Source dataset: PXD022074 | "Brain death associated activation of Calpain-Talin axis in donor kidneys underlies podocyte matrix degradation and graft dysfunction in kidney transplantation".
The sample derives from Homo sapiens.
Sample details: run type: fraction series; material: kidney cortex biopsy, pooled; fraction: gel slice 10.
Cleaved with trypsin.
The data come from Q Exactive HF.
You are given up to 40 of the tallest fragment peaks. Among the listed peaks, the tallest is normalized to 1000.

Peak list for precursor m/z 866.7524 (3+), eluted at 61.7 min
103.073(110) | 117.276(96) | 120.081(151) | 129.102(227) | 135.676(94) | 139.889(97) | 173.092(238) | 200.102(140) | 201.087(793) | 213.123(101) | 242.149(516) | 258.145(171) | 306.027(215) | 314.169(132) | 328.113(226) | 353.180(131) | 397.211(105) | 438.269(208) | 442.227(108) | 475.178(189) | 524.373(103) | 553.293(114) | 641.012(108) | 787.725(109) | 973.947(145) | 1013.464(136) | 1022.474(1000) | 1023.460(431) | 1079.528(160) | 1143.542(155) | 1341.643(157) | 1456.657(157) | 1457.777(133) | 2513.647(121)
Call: AELGALPDDFIDSLEKTDDDKYK 0.90
Mods: none | Intensity explained: 74% | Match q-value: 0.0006 | Protein match: Neurolysin, mitochondrial (NLN, Q9BYT8)
Fragment annotation: y3 = 438.269; y4 = 553.293; y11 = 1341.643; y12 = 1456.657; y16++ = 973.947; y17++ = 1022.474; b2 = 201.087; b3 = 314.169; b5 = 442.227; b19++ = 1023.460; y1-H2O = 129.102; y17-H2O++ = 1013.464; b4-H2O = 353.180; a2 = 173.092; internal-LGA = 242.149; internal-EK = 258.145; internal-PDD = 328.113; internal-PDDF = 475.178; F immonium = 120.081